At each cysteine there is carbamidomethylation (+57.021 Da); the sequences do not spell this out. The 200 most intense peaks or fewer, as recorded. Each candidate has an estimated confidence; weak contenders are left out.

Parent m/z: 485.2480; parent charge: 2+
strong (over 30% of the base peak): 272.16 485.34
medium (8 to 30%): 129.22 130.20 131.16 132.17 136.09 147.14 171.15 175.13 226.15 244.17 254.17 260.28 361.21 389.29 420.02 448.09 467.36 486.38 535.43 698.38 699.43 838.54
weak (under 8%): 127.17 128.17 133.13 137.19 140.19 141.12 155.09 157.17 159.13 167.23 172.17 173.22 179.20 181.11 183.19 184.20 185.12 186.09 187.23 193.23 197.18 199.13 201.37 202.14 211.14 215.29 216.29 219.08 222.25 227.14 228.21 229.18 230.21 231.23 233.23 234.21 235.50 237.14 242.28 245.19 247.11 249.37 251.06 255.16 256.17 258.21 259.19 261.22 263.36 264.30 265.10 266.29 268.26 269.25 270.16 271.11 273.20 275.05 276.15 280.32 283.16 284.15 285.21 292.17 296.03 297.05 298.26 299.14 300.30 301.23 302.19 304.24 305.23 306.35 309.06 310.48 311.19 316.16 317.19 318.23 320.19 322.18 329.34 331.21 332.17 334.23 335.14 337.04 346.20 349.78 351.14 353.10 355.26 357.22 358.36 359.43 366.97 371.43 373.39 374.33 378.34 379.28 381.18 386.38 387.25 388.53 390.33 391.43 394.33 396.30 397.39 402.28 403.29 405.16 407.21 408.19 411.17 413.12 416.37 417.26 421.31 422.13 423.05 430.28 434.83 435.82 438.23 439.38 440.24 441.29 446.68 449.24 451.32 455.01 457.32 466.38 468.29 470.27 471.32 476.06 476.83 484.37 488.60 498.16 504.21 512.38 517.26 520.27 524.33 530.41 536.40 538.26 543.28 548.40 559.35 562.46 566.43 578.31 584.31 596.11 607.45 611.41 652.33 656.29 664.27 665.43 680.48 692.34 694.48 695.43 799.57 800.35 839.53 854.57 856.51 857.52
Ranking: {"[Acetyl]-AGTYSSTLK": "99%"}
Formula: C42H68N10O16
Mass error: -0.0 ppm
Share of listed intensity explained: 25%
Bonds covered: 7 of 8
Protein match: Ankyrin repeat and BTB/POZ domain-containing protein 2 (ABTB2, Q8N961)
Ion assignments: y1-H2O (129.22), imm. Y (136.09), y1 (147.14), b2 (171.15), a3 (244.17), b3-H2O (254.17), y2 (260.28), b3 (272.16), y6 2+ (349.78), y3 (361.21), b4-H2O (417.26), b5-H2O (504.21), y5 (535.43), y5 isotope (536.40), b7-H2O (692.34), y6 (698.38), y6 isotope (699.43), y8 (856.51)

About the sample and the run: Derived from Homo sapiens. Sample details: strain: HEK293T; material: cell lysate, soluble fraction; genotype: overexpression of SFB-tagged TLK2 wild type; treatment: bait SFB-TLK2; time: 24 hours after transfection; medium: DMEM with 10% fetal bovine serum; extract: tandem affinity purification (streptavidin, S-protein). Analysis was carried out on Orbitrap Fusion. Fragment m/z values are accurate only to about 0.5.